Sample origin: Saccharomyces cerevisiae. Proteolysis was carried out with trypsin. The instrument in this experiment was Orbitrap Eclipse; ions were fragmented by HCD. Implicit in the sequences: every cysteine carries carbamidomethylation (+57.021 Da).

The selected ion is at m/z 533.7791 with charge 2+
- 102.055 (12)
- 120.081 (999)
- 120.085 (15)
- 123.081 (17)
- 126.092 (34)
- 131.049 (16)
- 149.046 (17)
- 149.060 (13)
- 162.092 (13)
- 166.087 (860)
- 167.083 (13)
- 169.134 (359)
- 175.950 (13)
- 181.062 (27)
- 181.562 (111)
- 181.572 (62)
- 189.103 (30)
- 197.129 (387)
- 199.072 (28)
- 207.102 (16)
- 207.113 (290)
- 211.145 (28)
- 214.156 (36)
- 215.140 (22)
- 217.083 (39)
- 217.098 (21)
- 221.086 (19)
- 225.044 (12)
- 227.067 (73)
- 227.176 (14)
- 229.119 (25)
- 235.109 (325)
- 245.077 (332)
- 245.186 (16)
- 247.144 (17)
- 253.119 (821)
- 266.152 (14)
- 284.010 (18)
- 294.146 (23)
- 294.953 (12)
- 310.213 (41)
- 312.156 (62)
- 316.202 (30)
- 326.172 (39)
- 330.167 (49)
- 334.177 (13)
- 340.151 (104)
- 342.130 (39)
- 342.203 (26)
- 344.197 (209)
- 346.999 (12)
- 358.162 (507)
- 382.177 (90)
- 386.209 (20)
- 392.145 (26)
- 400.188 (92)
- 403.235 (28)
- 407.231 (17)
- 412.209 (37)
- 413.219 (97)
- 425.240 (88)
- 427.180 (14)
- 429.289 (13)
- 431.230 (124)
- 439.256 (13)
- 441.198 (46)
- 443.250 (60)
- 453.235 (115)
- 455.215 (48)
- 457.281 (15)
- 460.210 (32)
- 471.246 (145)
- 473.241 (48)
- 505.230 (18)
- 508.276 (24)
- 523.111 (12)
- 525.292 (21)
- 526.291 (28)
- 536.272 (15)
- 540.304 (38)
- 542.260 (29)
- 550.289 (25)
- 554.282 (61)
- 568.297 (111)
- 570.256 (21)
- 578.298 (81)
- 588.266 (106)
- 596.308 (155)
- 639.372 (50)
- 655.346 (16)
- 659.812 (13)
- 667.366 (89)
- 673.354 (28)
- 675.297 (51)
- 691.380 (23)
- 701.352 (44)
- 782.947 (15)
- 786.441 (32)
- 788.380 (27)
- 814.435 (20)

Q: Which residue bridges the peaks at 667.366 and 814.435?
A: Spacing 147.069 -> phenylalanine (F), residue mass 147.068.

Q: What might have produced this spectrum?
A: EDLLPVFSF - high

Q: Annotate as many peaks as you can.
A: 166.087 -> y1, 253.119 -> y2, 400.188 -> y3, 596.308 -> y5, 245.077 -> b2, 358.162 -> b3, 471.246 -> b4, 568.297 -> b5, 667.366 -> b6, 814.435 -> b7, 235.109 -> y2-18, 382.177 -> y3-18, 578.298 -> y5-18, 691.380 -> y6-18, 227.067 -> b2-18, 340.151 -> b3-18, 453.235 -> b4-18, 550.289 -> b5-18, 102.055 -> a1, 217.083 -> a2, 330.167 -> a3, 443.250 -> a4, 540.304 -> a5, 639.372 -> a6, 786.441 -> a7, 169.134 -> int. PV-28, 197.129 -> int. PV, 211.145 -> int. LP, 227.176 -> int. LL, 229.119 -> int. DL, 247.144 -> int. VF, 310.213 -> int. LPV, 334.177 -> int. VFS, 342.203 -> int. DLL, 344.197 -> int. PVF, 431.230 -> int. PVFS, 439.256 -> int. DLLP, 457.281 -> int. LPVF, 120.081 -> imm(F)

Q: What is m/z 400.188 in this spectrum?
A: mz=400.188; ion=y3; description=the last 3 residues (FSF), charge 1+

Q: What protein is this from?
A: Threonine dehydratase, mitochondrial (ILV1, P00927), residues 100 to 108.

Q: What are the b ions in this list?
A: b2, b3, b4, b5, b6 and b7.

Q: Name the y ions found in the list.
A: y1, y2, y3 and y5.